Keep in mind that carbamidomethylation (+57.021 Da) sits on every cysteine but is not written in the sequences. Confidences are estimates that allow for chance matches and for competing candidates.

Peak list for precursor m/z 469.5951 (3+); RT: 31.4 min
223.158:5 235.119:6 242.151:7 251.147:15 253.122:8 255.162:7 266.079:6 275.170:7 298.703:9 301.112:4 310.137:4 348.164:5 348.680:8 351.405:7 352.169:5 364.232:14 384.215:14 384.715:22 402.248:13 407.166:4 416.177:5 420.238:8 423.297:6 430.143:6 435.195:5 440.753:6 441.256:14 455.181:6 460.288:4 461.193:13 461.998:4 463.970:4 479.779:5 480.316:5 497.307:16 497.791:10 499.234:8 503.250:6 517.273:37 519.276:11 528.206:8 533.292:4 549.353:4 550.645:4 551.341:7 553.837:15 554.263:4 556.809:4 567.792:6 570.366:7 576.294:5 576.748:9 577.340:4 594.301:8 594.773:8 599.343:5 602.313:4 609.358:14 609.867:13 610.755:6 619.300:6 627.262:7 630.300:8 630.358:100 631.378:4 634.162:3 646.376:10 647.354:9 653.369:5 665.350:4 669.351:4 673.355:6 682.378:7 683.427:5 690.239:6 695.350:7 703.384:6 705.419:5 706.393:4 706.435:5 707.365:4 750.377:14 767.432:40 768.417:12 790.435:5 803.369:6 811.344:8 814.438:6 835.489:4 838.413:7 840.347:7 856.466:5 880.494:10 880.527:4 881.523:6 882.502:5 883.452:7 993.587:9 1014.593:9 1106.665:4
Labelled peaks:
| m/z | ion |
|---|---|
| 402.248 | y3 |
| 517.273 | y4 |
| 630.358 | y5 |
| 384.215 | y6 2+ |
| 880.494 | y7 |
| 440.753 | y7 2+ |
| 993.587 | y8 |
| 1106.665 | y9 |
| 553.837 | y9 2+ |
| 646.376 | y11 2+ |
| 301.112 | b3 |
| 750.377 | y6-NH3 |
| 609.358 | y10-NH3 2+ |
| 364.232 | LIH internal |
First choice: DGQLLIHLDLNR
P(correct): 99%
Next best: nothing close
Calculated monoisotopic mass: 1405.7678 Da
Precursor mass error: -3.0 ppm
Explained intensity: 30%
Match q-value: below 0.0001
Organism: Mus musculus
Precursor neutral mass: 1405.763 Da
Order not shown by the fragments: G2-Q3, L10-R12

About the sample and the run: Sample source (organism): Mus musculus. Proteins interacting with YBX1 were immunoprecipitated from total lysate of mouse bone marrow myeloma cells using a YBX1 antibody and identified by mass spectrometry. Experimental condition: material: bone marrow myeloma cells; treatment: immunoprecipitation with anti-YBX1 antibody; extract: YBX1 immunoprecipitate, in-gel trypsin digest. Proteolysis was carried out with trypsin. Spectra from Q Exactive HF, fragmentation method CID.